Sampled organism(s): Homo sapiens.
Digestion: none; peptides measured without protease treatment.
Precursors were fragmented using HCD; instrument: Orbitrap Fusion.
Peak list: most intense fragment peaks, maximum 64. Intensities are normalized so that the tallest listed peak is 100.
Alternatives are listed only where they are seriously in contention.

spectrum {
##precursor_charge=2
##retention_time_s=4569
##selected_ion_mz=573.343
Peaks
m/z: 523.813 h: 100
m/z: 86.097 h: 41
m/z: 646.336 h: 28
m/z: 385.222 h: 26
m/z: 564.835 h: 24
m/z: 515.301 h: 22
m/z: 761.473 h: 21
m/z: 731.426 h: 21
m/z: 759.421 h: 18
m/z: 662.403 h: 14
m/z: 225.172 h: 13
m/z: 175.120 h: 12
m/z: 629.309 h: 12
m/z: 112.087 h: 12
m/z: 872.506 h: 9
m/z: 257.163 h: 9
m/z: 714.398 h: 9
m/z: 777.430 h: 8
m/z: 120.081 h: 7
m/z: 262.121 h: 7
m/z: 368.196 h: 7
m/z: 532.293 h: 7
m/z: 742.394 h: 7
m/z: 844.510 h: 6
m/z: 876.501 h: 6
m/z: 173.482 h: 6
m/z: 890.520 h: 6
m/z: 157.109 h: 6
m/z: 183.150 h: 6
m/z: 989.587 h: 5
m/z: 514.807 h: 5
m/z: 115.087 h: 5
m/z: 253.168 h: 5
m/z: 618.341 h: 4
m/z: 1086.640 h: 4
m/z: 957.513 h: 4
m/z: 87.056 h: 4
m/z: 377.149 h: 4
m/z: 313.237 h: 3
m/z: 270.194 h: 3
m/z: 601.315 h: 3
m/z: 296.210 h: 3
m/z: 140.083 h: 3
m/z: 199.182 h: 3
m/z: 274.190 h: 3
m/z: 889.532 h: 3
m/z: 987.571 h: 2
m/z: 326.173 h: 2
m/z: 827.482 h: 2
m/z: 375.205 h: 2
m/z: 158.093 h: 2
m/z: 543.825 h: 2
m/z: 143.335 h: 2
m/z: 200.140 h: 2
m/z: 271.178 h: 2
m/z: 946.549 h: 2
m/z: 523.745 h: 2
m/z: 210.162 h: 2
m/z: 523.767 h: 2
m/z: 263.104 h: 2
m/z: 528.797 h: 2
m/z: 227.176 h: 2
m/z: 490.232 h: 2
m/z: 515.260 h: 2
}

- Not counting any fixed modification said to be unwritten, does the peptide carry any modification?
  No, none.

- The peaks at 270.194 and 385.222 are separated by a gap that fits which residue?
  With a residue mass of 115.027, aspartate (D) matches the gap of 115.028.

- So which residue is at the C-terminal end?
  Valine, V.

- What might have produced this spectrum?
  RLDFNLIRV (0.99)

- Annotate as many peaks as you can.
  274.190	y2
761.473	y6
876.501	y7
989.587	y8
270.194	b2
385.222	b3
532.293	b4
646.336	b5
759.421	b6
872.506	b7
514.807	b8²⁺
257.163	y2-NH3
253.168	b2-NH3
368.196	b3-NH3
515.260	b4-NH3
629.309	b5-NH3
742.394	b6-NH3
618.341	a5
731.426	a6
844.510	a7
564.835	parent-NH3²⁺
199.182	internal LI-CO
227.176	internal LI
262.121	internal FN
263.104	internal DF
375.205	internal FNL
377.149	internal DFN
490.232	internal LDFN
86.097	imm. L/I
87.056	imm. N
112.087	imm. R-NH3
120.081	imm. F

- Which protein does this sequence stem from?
  Bifunctional purine biosynthesis protein ATIC (ATIC, P31939), residues 90 to 98.

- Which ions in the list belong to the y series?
  y2, y6, y7 and y8.

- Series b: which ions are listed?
  b2, b3, b4, b5, b6, b7 and b8.

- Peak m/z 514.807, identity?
  The peak at m/z 514.807 is b8²⁺: the first 8 residues (RLDFNLIR), charge 2+.